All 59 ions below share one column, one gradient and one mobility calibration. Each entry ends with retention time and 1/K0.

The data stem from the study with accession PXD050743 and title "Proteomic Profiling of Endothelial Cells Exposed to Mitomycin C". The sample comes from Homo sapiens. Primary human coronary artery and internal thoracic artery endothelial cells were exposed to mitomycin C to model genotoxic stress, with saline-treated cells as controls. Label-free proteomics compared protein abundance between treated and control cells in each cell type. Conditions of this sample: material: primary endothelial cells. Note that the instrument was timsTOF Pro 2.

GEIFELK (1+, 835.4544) RT 20.7 min; 1/K0 = 1.059
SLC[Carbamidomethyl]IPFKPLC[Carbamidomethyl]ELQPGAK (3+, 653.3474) RT 49.4 min; 1/K0 = 0.844
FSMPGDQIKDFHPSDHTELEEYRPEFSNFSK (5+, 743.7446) RT 42.0 min; 1/K0 = 0.989
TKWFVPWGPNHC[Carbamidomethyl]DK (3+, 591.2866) RT 31.5 min; 1/K0 = 0.800
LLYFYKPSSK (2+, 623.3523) RT 25.0 min; 1/K0 = 0.952
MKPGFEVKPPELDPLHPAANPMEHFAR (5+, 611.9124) RT 41.9 min; 1/K0 = 0.946
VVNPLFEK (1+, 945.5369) RT 19.3 min; 1/K0 = 1.131
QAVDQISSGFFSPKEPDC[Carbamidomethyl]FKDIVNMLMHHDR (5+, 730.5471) RT 59.7 min; 1/K0 = 0.965
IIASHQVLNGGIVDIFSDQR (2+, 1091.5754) RT 49.7 min; 1/K0 = 1.262
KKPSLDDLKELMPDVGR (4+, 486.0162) RT 39.4 min; 1/K0 = 0.822
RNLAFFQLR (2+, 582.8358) RT 34.1 min; 1/K0 = 0.910
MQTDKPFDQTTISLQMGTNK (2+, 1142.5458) RT 33.6 min; 1/K0 = 1.241
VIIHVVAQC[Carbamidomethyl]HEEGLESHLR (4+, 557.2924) RT 21.9 min; 1/K0 = 0.845
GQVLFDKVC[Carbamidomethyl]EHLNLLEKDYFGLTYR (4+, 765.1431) RT 56.9 min; 1/K0 = 1.026
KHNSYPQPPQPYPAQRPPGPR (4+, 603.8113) RT 14.1 min; 1/K0 = 0.919
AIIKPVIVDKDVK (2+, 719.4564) RT 19.8 min; 1/K0 = 1.059
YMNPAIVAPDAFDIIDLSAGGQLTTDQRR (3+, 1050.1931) RT 60.5 min; 1/K0 = 1.243
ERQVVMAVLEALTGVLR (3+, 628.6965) RT 63.8 min; 1/K0 = 0.938
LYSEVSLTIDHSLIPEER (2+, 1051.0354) RT 46.2 min; 1/K0 = 1.286
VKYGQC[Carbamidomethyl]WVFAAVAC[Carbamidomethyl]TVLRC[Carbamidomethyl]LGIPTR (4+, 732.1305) RT 63.5 min; 1/K0 = 0.947
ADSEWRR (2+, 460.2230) RT 6.7 min; 1/K0 = 0.802
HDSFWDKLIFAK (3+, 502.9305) RT 47.8 min; 1/K0 = 0.795
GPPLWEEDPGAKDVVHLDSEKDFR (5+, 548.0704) RT 34.8 min; 1/K0 = 0.867
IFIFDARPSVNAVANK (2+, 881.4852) RT 39.8 min; 1/K0 = 1.158
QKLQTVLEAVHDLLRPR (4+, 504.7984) RT 52.2 min; 1/K0 = 0.806
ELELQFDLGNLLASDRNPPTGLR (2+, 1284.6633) RT 59.6 min; 1/K0 = 1.476
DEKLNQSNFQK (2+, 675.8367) RT 9.5 min; 1/K0 = 0.966
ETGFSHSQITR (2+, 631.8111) RT 9.6 min; 1/K0 = 0.951
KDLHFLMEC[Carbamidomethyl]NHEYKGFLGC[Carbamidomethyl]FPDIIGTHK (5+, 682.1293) RT 49.2 min; 1/K0 = 0.927
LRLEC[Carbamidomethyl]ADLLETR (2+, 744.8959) RT 32.0 min; 1/K0 = 1.064
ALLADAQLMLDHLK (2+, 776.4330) RT 54.1 min; 1/K0 = 1.120
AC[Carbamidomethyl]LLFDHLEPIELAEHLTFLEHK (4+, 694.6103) RT 60.6 min; 1/K0 = 0.909
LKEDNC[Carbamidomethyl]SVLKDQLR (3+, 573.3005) RT 14.8 min; 1/K0 = 0.834
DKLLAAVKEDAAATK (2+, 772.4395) RT 18.6 min; 1/K0 = 1.079
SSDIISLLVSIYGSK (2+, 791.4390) RT 62.7 min; 1/K0 = 1.113
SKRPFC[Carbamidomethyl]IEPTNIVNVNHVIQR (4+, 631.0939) RT 34.5 min; 1/K0 = 0.941
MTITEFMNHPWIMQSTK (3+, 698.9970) RT 54.2 min; 1/K0 = 0.974
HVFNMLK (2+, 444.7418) RT 18.2 min; 1/K0 = 0.835
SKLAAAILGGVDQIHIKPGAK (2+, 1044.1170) RT 37.9 min; 1/K0 = 1.347
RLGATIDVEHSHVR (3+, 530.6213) RT 11.9 min; 1/K0 = 0.853
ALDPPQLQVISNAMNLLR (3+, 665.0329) RT 62.5 min; 1/K0 = 0.914
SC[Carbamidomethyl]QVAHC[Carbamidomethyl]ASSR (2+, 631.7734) RT 5.7 min; 1/K0 = 0.945
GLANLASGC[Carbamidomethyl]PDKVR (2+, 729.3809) RT 17.4 min; 1/K0 = 1.066
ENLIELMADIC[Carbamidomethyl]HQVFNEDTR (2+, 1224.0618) RT 63.5 min; 1/K0 = 1.361
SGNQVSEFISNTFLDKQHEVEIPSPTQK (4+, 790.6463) RT 50.6 min; 1/K0 = 0.955
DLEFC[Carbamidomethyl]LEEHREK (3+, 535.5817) RT 22.1 min; 1/K0 = 0.781
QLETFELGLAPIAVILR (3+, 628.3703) RT 63.5 min; 1/K0 = 0.970
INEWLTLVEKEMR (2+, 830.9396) RT 53.2 min; 1/K0 = 1.101
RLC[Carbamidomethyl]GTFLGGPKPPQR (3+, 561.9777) RT 17.3 min; 1/K0 = 0.879
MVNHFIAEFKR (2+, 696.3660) RT 21.7 min; 1/K0 = 1.012
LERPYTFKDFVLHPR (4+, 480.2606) RT 31.4 min; 1/K0 = 0.805
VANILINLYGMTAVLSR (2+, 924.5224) RT 62.9 min; 1/K0 = 1.150
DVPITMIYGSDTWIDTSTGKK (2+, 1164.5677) RT 50.8 min; 1/K0 = 1.414
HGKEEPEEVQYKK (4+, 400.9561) RT 6.5 min; 1/K0 = 0.734
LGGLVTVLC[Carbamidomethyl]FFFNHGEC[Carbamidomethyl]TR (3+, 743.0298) RT 63.0 min; 1/K0 = 0.961
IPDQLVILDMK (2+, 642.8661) RT 49.8 min; 1/K0 = 0.969
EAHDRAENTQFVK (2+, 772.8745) RT 7.9 min; 1/K0 = 1.031
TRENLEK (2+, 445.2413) RT 3.1 min; 1/K0 = 0.782
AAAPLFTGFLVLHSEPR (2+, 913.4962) RT 55.5 min; 1/K0 = 1.237